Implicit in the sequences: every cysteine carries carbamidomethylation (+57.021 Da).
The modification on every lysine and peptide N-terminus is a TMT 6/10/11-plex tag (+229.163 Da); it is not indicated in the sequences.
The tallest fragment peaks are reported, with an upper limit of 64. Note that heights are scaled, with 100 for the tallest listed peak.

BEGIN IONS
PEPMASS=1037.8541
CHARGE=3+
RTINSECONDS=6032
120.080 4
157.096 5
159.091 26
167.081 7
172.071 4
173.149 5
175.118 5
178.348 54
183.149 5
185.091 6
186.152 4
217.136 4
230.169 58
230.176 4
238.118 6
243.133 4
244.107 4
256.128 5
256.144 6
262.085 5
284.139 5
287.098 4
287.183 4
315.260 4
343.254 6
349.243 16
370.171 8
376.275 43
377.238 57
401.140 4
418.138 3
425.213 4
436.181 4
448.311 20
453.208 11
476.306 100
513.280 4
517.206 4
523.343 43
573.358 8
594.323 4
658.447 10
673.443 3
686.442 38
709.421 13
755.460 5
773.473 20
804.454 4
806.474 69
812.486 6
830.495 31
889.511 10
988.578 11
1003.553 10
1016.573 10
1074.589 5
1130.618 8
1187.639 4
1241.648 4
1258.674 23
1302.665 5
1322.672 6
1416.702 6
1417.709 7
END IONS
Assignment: FVPISGWNGDNMLEPSANM[+15.9949]PWFK [favoured, 75%] or FVPISGWNGDNM[+15.9949]LEPSANMPWFK [outside chance, 10%] or FVPISGWNGDNMLEP[+15.9949]SANMPWFK [outside chance, 10%]
The peaks do not settle the modification site.
Peak annotations (first sequence): [(376.275, "y1"), (523.343, "y2"), (709.421, "y3"), (806.474, "y4"), (1322.672, "y9"), (377.238, "b1"), (476.306, "b2"), (573.358, "b3"), (686.442, "b4"), (773.473, "b5"), (830.495, "b6"), (1016.573, "b7"), (1130.618, "b8"), (1187.639, "b9"), (1302.665, "b10"), (1416.702, "b11"), (889.511, "y5-CH4SO"), (1003.553, "y6-CH4SO"), (1074.589, "y7-CH4SO"), (1258.674, "y9-CH4SO"), (755.460, "b5-H2O"), (812.486, "b6-H2O"), (349.243, "a1"), (448.311, "a2"), (658.447, "a4"), (988.578, "a7"), (157.096, "int(PS-CO)"), (167.081, "int(PS-H2O)"), (172.071, "int(NG)"), (185.091, "int(PS)"), (238.118, "int(PSA-H2O)"), (243.133, "int(LE)"), (244.107, "int(GW)"), (256.128, "int(PSA)"), (256.144, "int(PW-CO)"), (262.085, "int(NM[+15.9949])"), (284.139, "int(PW)"), (287.098, "int(NGD)"), (370.171, "int(PSAN)"), (401.140, "int(NGDN)"), (418.138, "int(GDNM)"), (517.206, "int(PSANM[+15.9949])"), (120.080, "imm(F)"), (159.091, "imm(W)"), (230.169, "whole tag"), (1417.709, "b11 isotope")]

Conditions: The study's record names Homo sapiens and Mus musculus. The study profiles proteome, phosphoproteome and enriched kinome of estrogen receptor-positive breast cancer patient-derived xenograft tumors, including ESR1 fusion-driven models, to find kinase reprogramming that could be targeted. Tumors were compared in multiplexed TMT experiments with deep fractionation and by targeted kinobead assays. The sample: material: patient-derived xenograft tumor; clinical group: ER-positive breast cancer; fraction: 05. The digestion used trypsin. The spectra come from LTQ Orbitrap, and fragmentation was by HCD.